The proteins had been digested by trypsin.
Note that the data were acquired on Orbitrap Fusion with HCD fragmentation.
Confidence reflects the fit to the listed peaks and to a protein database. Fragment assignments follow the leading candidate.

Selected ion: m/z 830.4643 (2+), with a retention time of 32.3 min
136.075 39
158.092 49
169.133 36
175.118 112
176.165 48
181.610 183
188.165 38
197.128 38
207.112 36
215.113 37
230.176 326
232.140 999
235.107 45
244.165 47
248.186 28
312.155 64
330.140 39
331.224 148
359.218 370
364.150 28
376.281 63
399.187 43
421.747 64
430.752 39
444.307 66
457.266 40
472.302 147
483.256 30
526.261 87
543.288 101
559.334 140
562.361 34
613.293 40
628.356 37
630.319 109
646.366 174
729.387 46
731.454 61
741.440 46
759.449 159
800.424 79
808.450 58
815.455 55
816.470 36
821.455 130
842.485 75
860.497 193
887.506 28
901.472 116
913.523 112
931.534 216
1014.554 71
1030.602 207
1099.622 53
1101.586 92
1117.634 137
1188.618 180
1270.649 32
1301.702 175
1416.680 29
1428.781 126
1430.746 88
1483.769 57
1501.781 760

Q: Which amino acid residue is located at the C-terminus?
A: That is arginine (R).

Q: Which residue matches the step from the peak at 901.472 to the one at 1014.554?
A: A gap of 113.082 fits leucine or isoleucine (L/I), residue mass 113.084.

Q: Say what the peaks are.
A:
175.118  y1 +R
232.140  y2 +G
543.288  y5 +PVD
630.319  y6 +S
729.387  y7 +V
800.424  y8 +A
901.472  y9 +T
1014.554  y10 +L
1101.586  y11 +S
1188.618  y12 +S
1301.702  y13 +L
472.302  b2 +[TMT6plex]-EL
559.334  b3 +S
646.366  b4 +S
759.449  b5 +L
860.497  b6 +T
931.534  b7 +A
1030.602  b8 +V
1117.634  b9 +S
1428.781  b12 +PVD
158.092  y1-NH3
215.113  y2-NH3
330.140  y3-NH3
526.261  y5-NH3
613.293  y6-NH3
628.356  b4-H2O
741.440  b5-H2O
842.485  b6-H2O
913.523  b7-H2O
1099.622  b9-H2O
444.307  a2
731.454  a5
821.455  p-H2O^2
169.133  internal-PV-CO
197.128  internal-PV
312.155  internal-PVD
399.187  internal-SPVD

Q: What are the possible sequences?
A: [TMT6plex]-ELSSLTAVSPVDGR
P(correct): 99%

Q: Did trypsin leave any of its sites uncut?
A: None.

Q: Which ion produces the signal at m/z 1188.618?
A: The ion at m/z 1188.618 is y12, corresponding to the last 12 residues (SSLTAVSPVDGR), charge 1+.